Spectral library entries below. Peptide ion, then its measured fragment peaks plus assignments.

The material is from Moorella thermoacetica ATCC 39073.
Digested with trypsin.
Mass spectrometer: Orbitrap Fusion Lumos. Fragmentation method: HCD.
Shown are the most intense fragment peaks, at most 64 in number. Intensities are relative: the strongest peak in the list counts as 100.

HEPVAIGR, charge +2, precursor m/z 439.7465
Mz 110.07 Int 26 imm(H)
Mz 120.08 Int 8
Mz 129.10 Int 12
Mz 130.09 Int 3
Mz 136.08 Int 2
Mz 138.07 Int 2
Mz 143.08 Int 2
Mz 143.12 Int 2
Mz 145.10 Int 4
Mz 147.11 Int 4
Mz 155.08 Int 4
Mz 157.13 Int 5 int AI-CO
Mz 158.09 Int 4 y1-NH3+
Mz 165.10 Int 4
Mz 169.13 Int 4 int PV-CO
Mz 173.09 Int 3
Mz 175.12 Int 15 y1+
Mz 176.08 Int 3
Mz 178.13 Int 2
Mz 185.13 Int 2 int AI
Mz 194.09 Int 7
Mz 197.13 Int 4 int PV
Mz 215.11 Int 3 y2-NH3+
Mz 221.10 Int 11
Mz 222.09 Int 3
Mz 223.16 Int 11
Mz 226.12 Int 5
Mz 232.14 Int 3 y2+
Mz 239.11 Int 34 a2+
Mz 249.10 Int 18 b2-H2O+
Mz 250.08 Int 3
Mz 251.15 Int 7
Mz 255.15 Int 2
Mz 259.11 Int 2
Mz 267.11 Int 35 b2+
Mz 268.17 Int 11 int PVA
Mz 272.17 Int 6
Mz 328.20 Int 2 y3-NH3+
Mz 345.22 Int 2 y3+
Mz 353.26 Int 3
Mz 357.17 Int 2
Mz 379.20 Int 2
Mz 381.25 Int 3 int PVAI
Mz 399.23 Int 2 y4-NH3+
Mz 416.26 Int 6 y4+
Mz 421.74 Int 3
Mz 458.24 Int 5
Mz 512.29 Int 4
Mz 515.33 Int 3 y5+
Mz 522.24 Int 7
Mz 571.32 Int 6
Mz 585.26 Int 2
Mz 594.38 Int 2
Mz 595.36 Int 4 y6-NH3+
Mz 603.28 Int 11
Mz 612.38 Int 100 y6+
Mz 627.31 Int 11
Mz 635.32 Int 4
Mz 642.36 Int 10
Mz 706.35 Int 4
Mz 714.32 Int 3
Mz 723.42 Int 3 y7-H2O+
Mz 741.43 Int 13 y7+
Mz 776.38 Int 2
Match confidence: 99%

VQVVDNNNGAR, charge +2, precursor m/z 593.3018
Mz 110.07 Int 4
Mz 112.09 Int 3 imm(R-NH3)
Mz 129.10 Int 4
Mz 147.11 Int 5
Mz 158.09 Int 9 y1-NH3+
Mz 166.06 Int 2
Mz 171.15 Int 2
Mz 175.12 Int 30 y1+
Mz 178.24 Int 6
Mz 178.26 Int 7
Mz 181.11 Int 4
Mz 183.11 Int 4
Mz 194.08 Int 5
Mz 200.10 Int 3
Mz 200.14 Int 8 a2+
Mz 209.10 Int 11
Mz 211.11 Int 23 b2-NH3+
Mz 228.13 Int 85 b2+
Mz 243.03 Int 4
Mz 261.04 Int 3
Mz 261.13 Int 4
Mz 262.12 Int 3
Mz 271.14 Int 3
Mz 277.09 Int 3
Mz 285.01 Int 4
Mz 293.07 Int 4
Mz 303.18 Int 5 y3+
Mz 317.07 Int 3
Mz 327.20 Int 17 b3+
Mz 328.12 Int 3
Mz 346.13 Int 4
Mz 355.07 Int 8
Mz 356.11 Int 8
Mz 373.21 Int 3
Mz 374.12 Int 13
Mz 391.15 Int 3
Mz 417.22 Int 3 y4+
Mz 419.15 Int 9
Mz 445.13 Int 3
Mz 463.14 Int 3
Mz 515.18 Int 3
Mz 529.30 Int 10
Mz 531.26 Int 6 y5+
Mz 532.20 Int 4
Mz 534.76 Int 8 y10-H2O++
Mz 548.24 Int 4
Mz 551.23 Int 4
Mz 558.21 Int 4
Mz 575.25 Int 5
Mz 576.21 Int 9
Mz 628.28 Int 5 y6-NH3+
Mz 645.31 Int 34 y6+
Mz 743.31 Int 6 y7-NH3+
Mz 760.33 Int 49 y7+
Mz 784.43 Int 3
Mz 842.39 Int 5
Mz 848.42 Int 2
Mz 859.40 Int 73 y8+
Mz 870.37 Int 2
Mz 912.49 Int 5
Mz 941.44 Int 7 y9-NH3+
Mz 958.47 Int 100 y9+
Mz 976.50 Int 3
Mz 1069.51 Int 10 y10-NH3+
Match confidence: 99%

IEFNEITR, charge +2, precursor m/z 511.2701
Mz 110.07 Int 4
Mz 120.08 Int 10 imm(F)
Mz 129.10 Int 10
Mz 130.09 Int 5
Mz 136.08 Int 8
Mz 141.10 Int 4
Mz 143.12 Int 3
Mz 147.11 Int 8
Mz 155.08 Int 9
Mz 157.13 Int 2
Mz 159.09 Int 3
Mz 159.11 Int 4
Mz 169.13 Int 3
Mz 173.09 Int 6
Mz 175.12 Int 13 y1+
Mz 178.25 Int 6
Mz 183.08 Int 3
Mz 183.11 Int 3
Mz 185.17 Int 4
Mz 197.13 Int 4
Mz 201.09 Int 2
Mz 201.12 Int 26
Mz 215.14 Int 36 a2+
Mz 223.11 Int 7
Mz 226.12 Int 5
Mz 229.12 Int 23
Mz 240.13 Int 4
Mz 243.13 Int 24 b2+
Mz 259.14 Int 3 y2-NH3+
Mz 262.12 Int 3 int FN
Mz 276.17 Int 8 y2+
Mz 278.15 Int 4
Mz 286.12 Int 3
Mz 389.25 Int 9 y3+
Mz 391.16 Int 5 int EFN
Mz 411.20 Int 3
Mz 411.54 Int 3
Mz 412.20 Int 4
Mz 415.16 Int 6
Mz 464.26 Int 5
Mz 518.29 Int 11 y4+
Mz 543.25 Int 6
Mz 548.29 Int 3
Mz 563.33 Int 10
Mz 567.78 Int 5
Mz 568.28 Int 5
Mz 615.31 Int 4 y5-NH3+
Mz 616.30 Int 18
Mz 616.80 Int 20
Mz 632.34 Int 24 y5+
Mz 651.82 Int 4
Mz 652.32 Int 7
Mz 689.34 Int 16
Mz 700.38 Int 4
Mz 733.44 Int 3
Mz 762.38 Int 4 y6-NH3+
Mz 771.43 Int 4
Mz 779.41 Int 100 y6+
Mz 817.44 Int 4
Mz 820.47 Int 5
Mz 890.44 Int 6 y7-H2O+
Mz 908.45 Int 46 y7+
Mz 946.47 Int 4
Mz 950.47 Int 3
Match confidence: 99%

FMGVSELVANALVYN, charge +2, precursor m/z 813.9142
Mz 120.08 Int 18 imm(F)
Mz 129.10 Int 14
Mz 133.06 Int 31 y1+
Mz 136.08 Int 100 imm(Y)
Mz 159.09 Int 9
Mz 169.13 Int 11
Mz 171.11 Int 10
Mz 173.13 Int 11
Mz 175.12 Int 24
Mz 178.25 Int 31
Mz 185.13 Int 11
Mz 186.09 Int 12
Mz 197.13 Int 17
Mz 201.09 Int 10
Mz 201.12 Int 12
Mz 203.12 Int 10
Mz 214.16 Int 13
Mz 215.14 Int 10
Mz 235.14 Int 17
Mz 242.15 Int 16
Mz 251.12 Int 12 a2+
Mz 254.15 Int 14
Mz 257.13 Int 12 int ANA
Mz 263.14 Int 16
Mz 268.17 Int 9
Mz 279.09 Int 29 y2-NH3+
Mz 296.12 Int 68 y2+
Mz 296.19 Int 9
Mz 299.17 Int 13 int NAL
Mz 300.15 Int 9
Mz 325.19 Int 12
Mz 336.14 Int 9 b3+
Mz 367.24 Int 12
Mz 452.25 Int 10
Mz 469.28 Int 9
Mz 560.28 Int 16
Mz 601.33 Int 13
Mz 604.31 Int 10
Mz 685.35 Int 10
Mz 701.42 Int 11
Mz 759.44 Int 11
Mz 764.37 Int 16 b7+
Mz 804.95 Int 10
Mz 816.39 Int 36
Mz 841.44 Int 15
Mz 863.43 Int 12 b8+
Mz 887.48 Int 16
Mz 888.48 Int 17
Mz 929.45 Int 13
Mz 934.47 Int 11 b9+
Mz 957.55 Int 10
Mz 1000.55 Int 9
Mz 1028.57 Int 13
Mz 1042.55 Int 12
Mz 1048.51 Int 12 b10+
Mz 1058.59 Int 24
Mz 1119.55 Int 41 b11+
Mz 1127.65 Int 9
Mz 1129.61 Int 19
Mz 1198.69 Int 9
Mz 1200.65 Int 16
Mz 1243.67 Int 9
Mz 1314.71 Int 10
Mz 1385.74 Int 14
Match confidence: 99%

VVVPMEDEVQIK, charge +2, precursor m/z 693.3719
Mz 110.07 Int 2
Mz 120.08 Int 7
Mz 120.94 Int 2
Mz 121.06 Int 2
Mz 129.10 Int 6 y1-H2O+
Mz 130.09 Int 3 y1-NH3+
Mz 136.08 Int 4
Mz 147.11 Int 6 y1+
Mz 153.10 Int 9
Mz 157.13 Int 2
Mz 169.13 Int 4 int VP-CO
Mz 171.15 Int 58 a2+
Mz 175.12 Int 4
Mz 178.25 Int 7
Mz 183.15 Int 2
Mz 197.13 Int 4 int VP
Mz 199.14 Int 100 b2+
Mz 201.11 Int 17 int PM-CO
Mz 226.12 Int 2
Mz 228.14 Int 2 int VQ
Mz 229.10 Int 10 int PM
Mz 253.19 Int 4
Mz 257.13 Int 2
Mz 260.20 Int 4 y2+
Mz 261.16 Int 2
Mz 298.21 Int 9 b3+
Mz 301.13 Int 2
Mz 357.18 Int 4 int EVQ
Mz 358.14 Int 7
Mz 370.25 Int 4 y3-H2O+
Mz 371.23 Int 5 y3-NH3+
Mz 374.12 Int 3 int EDE
Mz 388.25 Int 9 y3+
Mz 443.27 Int 3
Mz 471.27 Int 3
Mz 472.21 Int 3 int DEVQ
Mz 473.17 Int 10 int PMED
Mz 487.33 Int 9 y4+
Mz 544.77 Int 58 y9++
Mz 574.22 Int 3
Mz 584.21 Int 3
Mz 594.30 Int 8 y10++
Mz 601.25 Int 3
Mz 602.21 Int 12 int PMEDE
Mz 616.37 Int 8 y5+
Mz 631.32 Int 5
Mz 632.31 Int 3
Mz 649.33 Int 11
Mz 673.28 Int 4
Mz 701.28 Int 11 int PMEDEV
Mz 714.33 Int 2
Mz 718.31 Int 2
Mz 731.39 Int 12 y6+
Mz 779.36 Int 2
Mz 801.35 Int 2
Mz 829.34 Int 16
Mz 842.43 Int 4 y7-H2O+
Mz 860.44 Int 30 y7+
Mz 942.43 Int 8
Mz 985.49 Int 2
Mz 991.48 Int 27 y8+
Mz 1071.51 Int 3
Mz 1088.53 Int 80 y9+
Mz 1187.60 Int 10 y10+
Match confidence: 99%